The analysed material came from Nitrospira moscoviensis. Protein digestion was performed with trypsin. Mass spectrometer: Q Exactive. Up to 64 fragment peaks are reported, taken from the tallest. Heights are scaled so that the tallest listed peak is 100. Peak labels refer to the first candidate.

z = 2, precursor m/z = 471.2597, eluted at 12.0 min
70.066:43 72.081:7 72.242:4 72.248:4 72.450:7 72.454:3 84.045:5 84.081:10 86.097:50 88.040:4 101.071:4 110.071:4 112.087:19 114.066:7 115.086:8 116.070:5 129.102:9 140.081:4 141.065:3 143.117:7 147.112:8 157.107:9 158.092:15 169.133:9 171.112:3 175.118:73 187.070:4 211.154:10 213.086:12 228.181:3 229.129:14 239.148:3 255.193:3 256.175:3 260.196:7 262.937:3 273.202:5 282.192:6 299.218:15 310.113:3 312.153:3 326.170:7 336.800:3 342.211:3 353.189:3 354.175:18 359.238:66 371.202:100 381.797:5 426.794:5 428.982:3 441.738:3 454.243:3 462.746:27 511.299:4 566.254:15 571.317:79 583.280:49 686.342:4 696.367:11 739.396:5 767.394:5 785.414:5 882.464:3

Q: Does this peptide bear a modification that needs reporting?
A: Negative.

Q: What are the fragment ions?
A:
m/z 175.118: y1 +R
m/z 359.238: y3 +IA
m/z 571.317: y5 +PD
m/z 686.342: y6 +D
m/z 785.414: y7 +V
m/z 256.175: b2 +RV
m/z 371.202: b3 +D
m/z 583.280: b5 +PD
m/z 696.367: b6 +I
m/z 767.394: b7 +A
m/z 157.107: y1-18
m/z 158.092: y1-17
m/z 229.129: y2-17
m/z 342.211: y3-17
m/z 239.148: b2-17
m/z 353.189: b3-18
m/z 354.175: b3-17
m/z 566.254: b5-17
m/z 228.181: a2
m/z 462.746: precursor-17^2
m/z 213.086: internal-DP
m/z 312.153: internal-VDP
m/z 326.170: internal-PDI
m/z 70.066: imm(P)
m/z 72.081: imm(V)
m/z 86.097: imm(L/I)
m/z 88.040: imm(D)
m/z 112.087: imm(R-17)

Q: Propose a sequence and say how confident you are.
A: RVDPDIAR
How sure: 0.99

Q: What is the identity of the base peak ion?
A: Identity of m/z 371.202: b3 - the first 3 residues (RVD), charge 1+.

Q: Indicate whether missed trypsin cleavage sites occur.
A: After R1; 1 in total.